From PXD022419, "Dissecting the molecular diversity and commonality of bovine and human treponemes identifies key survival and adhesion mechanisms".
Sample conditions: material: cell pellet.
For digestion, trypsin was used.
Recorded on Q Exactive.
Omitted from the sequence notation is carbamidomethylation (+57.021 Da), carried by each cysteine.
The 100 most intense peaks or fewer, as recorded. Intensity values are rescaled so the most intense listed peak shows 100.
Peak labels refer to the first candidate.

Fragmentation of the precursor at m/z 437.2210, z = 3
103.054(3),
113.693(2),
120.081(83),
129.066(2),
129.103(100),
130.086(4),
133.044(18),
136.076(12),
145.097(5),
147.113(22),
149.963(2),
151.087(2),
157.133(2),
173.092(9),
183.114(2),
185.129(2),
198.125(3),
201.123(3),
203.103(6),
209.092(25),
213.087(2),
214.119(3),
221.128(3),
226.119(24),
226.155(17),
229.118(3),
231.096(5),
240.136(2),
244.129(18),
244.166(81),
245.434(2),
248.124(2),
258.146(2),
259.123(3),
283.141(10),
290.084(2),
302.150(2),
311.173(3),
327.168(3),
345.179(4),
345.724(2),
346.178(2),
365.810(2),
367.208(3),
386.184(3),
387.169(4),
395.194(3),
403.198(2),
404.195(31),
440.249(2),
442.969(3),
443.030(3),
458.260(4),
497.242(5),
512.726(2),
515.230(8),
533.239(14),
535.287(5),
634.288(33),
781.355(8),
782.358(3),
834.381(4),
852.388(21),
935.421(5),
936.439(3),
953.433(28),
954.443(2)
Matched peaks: 147.113 (y1) | 244.166 (y2) | 404.195 (y3) | 533.239 (y4) | 634.288 (y5) | 781.355 (y6) | 852.388 (y7) | 953.433 (y8) | 229.118 (b2) | 458.260 (b4) | 129.103 (y1-H2O) | 130.086 (y1-NH3) | 226.155 (y2-H2O) | 386.184 (y3-H2O) | 387.169 (y3-NH3) | 515.230 (y4-H2O) | 834.381 (y7-H2O) | 935.421 (y8-H2O) | 440.249 (b4-H2O) | 201.123 (a2) | 145.097 (int. TA-CO) | 173.092 (int. TA) | 203.103 (int. TE-CO) | 213.087 (int. TE-H2O) | 231.096 (int. TE) | 244.129 (int. DK) | 327.168 (int. DKT-H2O) | 345.179 (int. DKT) | 120.081 (imm F) | 133.044 (imm C(cam)) | 782.358 (y6 M+1) | 954.443 (y8 M+1)
Peptide matches: {"IDKTAFTECPK": "near certain, 99%"}
Modified residues: only the fixed ones | Elemental formula: C57H92N14O19S | Calculated monoisotopic mass: 1308.6384 Da | Mass error: +2.1 ppm | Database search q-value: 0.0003 | Residues whose order the peaks leave open: I1-D2